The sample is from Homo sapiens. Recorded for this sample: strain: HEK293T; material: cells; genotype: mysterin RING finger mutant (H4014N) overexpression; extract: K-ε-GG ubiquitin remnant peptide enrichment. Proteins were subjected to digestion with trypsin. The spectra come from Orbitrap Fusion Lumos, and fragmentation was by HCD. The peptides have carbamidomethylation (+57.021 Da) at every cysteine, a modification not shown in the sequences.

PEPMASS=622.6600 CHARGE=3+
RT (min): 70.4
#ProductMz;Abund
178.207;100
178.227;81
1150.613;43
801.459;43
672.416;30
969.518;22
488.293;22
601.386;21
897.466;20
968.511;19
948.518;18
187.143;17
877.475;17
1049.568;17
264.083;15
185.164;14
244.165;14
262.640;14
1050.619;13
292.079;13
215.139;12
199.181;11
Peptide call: ITEDSAVTTFEALK[+114.0429]AR
Chance of being right: 99%
Calculated monoisotopic mass: 1864.9531 Da
Mass error: +2.7 ppm
Matched intensity: 39%
Bonds covered: 8 of 15
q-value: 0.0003
Protein: E3 ubiquitin-protein ligase RNF220 (RNF220, Q5VTB9)
Location: 483-498
Observed mass: 1864.958 Da
Assigned peaks:
1150.613: y9
801.459: y6
672.416: y5
488.293: y3
601.386: y4
948.518: y7
187.143: a2
1049.568: y8
215.139: b2